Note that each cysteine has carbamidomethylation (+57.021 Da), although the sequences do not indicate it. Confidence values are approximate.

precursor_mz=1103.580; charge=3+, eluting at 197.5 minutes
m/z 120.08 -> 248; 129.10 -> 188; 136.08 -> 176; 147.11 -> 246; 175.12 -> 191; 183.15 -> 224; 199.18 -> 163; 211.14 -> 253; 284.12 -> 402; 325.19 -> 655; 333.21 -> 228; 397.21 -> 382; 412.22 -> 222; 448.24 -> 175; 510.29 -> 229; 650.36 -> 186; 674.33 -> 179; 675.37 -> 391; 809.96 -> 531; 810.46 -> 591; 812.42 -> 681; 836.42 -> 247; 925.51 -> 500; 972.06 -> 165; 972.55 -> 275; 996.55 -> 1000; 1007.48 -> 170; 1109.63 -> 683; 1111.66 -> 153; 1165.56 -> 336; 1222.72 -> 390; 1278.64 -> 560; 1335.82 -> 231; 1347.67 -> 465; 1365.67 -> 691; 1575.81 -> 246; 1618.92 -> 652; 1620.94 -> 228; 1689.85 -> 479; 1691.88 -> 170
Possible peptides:
1. LLGTQHGEGNSALSPLN[+0.9840]PGELLIALHNIDSVK, strong
2. LLGTQHGEGNSALSPLNPGELLIALHNIDSVK at M+1, very weak
Theoretical neutral mass: 3307.7412 Da
Matched intensity: 79%
Protein match: Symplekin (SYMPK, Q92797)
Position in protein: 925-956
Species: Homo sapiens
Neutral mass: 3307.718 Da
Ion assignments (best match): y(1)-18 129.10 | y(1) 147.11 | internal PL-28 183.15 | a(2) 199.18 | internal PL 211.14 | internal PGE 284.12 | y(3) 333.21 | internal PGEL 397.21 | y(4) 448.24 | internal PGELL 510.29 | b(6) 650.36 | b(14)-18(2+) 674.33 | y(6) 675.37 | y(15)(2+) 809.96 | y(15)(2+) isotope 810.46 | y(7) 812.42 | b(8) 836.42 | y(8) 925.51 | y(18)(2+) 972.55 | y(9) 996.55 | b(10) 1007.48 | y(10) 1109.63 | b(12) 1165.56 | y(11) 1222.72 | b(13) 1278.64 | b(14)-18 1347.67 | b(14) 1365.67 | b(16) 1575.81 | y(15) 1618.92

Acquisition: The sample derives from Homo sapiens. Recorded for this sample: run type: fraction series; strain: HEK293; material: cells; dose: 250 µg peptide; fraction: 04. The protease here was trypsin. How were the ions fragmented? By HCD.